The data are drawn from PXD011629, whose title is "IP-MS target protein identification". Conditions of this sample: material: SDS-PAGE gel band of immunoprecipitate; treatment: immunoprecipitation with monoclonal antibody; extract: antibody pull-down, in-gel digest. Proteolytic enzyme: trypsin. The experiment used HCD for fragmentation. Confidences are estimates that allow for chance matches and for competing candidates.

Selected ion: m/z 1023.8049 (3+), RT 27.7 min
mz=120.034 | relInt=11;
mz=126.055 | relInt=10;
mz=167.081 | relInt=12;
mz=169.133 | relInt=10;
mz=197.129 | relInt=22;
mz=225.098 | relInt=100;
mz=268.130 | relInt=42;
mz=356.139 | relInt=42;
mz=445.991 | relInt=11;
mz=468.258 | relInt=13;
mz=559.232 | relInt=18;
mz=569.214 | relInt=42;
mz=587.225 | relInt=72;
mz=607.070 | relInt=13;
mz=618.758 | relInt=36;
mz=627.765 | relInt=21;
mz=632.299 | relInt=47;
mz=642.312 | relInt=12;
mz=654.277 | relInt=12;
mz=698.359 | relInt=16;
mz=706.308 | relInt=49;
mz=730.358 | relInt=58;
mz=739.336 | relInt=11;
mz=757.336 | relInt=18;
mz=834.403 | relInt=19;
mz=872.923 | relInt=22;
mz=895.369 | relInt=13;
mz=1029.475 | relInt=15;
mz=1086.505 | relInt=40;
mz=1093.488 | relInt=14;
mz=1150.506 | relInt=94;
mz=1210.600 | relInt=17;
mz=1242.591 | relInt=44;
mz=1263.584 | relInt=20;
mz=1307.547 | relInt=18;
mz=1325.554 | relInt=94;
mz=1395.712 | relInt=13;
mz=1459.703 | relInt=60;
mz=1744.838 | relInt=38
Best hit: SHMSGSPGPGGSNTAPSTPVIGGSDKPGM[Oxidation]EEK
Conf.: probable, 90%
Other contenders: none
Error: +3.7 ppm
Bonds covered: 12 of 31
Protein match: Extended synaptotagmin-2 (ESYT2, A0FGR8)
Protein positions: 688-719
Peaks accounted for:
  225.098 b2
  1150.506 y11
  1325.554 b15
  587.225 b6
  1459.703 y14
  730.358 y14^2
  706.308 y6
  632.299 y12^2
  356.139 b3
  569.214 b6-H2O
  1086.505 y11-CH4SO
  1744.838 y17
  618.758 b14-H2O^2
  872.923 y17^2
  197.129 internal PV
  627.765 b14^2
  1263.584 y12
  834.403 y7
  1307.547 b15-H2O
  559.232 a6
  698.359 y14-CH4SO^2
  1093.488 y10
  895.369 b10
  1395.712 y14-CH4SO
  642.312 y6-CH4SO
  654.277 b15-H2O^2
  169.133 internal PV-CO